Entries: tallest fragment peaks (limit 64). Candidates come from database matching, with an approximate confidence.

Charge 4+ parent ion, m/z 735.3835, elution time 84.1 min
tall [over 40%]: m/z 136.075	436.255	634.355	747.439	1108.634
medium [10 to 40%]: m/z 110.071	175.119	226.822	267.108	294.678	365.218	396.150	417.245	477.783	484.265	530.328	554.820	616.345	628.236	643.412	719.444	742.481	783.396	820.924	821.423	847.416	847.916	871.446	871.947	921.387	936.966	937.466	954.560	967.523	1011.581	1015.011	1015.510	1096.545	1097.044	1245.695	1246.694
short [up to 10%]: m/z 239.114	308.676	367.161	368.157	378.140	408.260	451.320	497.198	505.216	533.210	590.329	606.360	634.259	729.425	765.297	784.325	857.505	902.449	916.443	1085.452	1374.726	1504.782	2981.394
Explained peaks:
mz,ion
175.119,y1 +R
417.245,y3 +LE
530.328,y4 +L
643.412,y5 +L
742.481,y6 +V
857.505,y7 +D
954.560,y8 +P
477.783,y8^2
1011.581,y9 +G
1108.634,y10 +P
554.820,y10^2
1245.695,y11 +H
1374.726,y12 +E
820.924,y14^2 +HE
871.446,y15^2 +T
936.966,y16^2 +M
1015.011,y18^2 +GV
1096.545,y19^2 +Y
436.255,b1 +(tmtpro)-M
634.355,b3 +PT
747.439,b4 +I
967.523,b6 +YG
847.416,b12^2
616.345,b3-H2O
729.425,b4-H2O
408.260,a1
606.360,a3
719.444,a4
239.114,TH internal
267.108,HE internal
367.161,PGPD internal
368.157,THE internal
378.140,HEE-H2O internal
396.150,HEE internal
497.198,THEE internal
533.210,HEEH internal
110.071,H immonium
136.075,Y immonium
821.423,y14^2+i
847.916,b12^2+i
871.947,y15^2+i
937.466,y16^2+i
1097.044,y19^2+i
1246.694,y11+i
ID: (tmtpro)-MPTIYGVMTHEEHPGPDVLLLER
Confidence: near certain, 99%
Not ruled out: none
Mods: a TMTpro tag on the N-terminus | Chemical formula: C125[13C]7H209N31[15N]2O38S2 | Calculated mass: 2937.5053 Da | Matched intensity: 82% | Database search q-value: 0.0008 | Order not shown by the fragments: P2-T3, H10-E11, L21-E22

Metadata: enzyme=trypsin. Instrument | Orbitrap Fusion Lumos.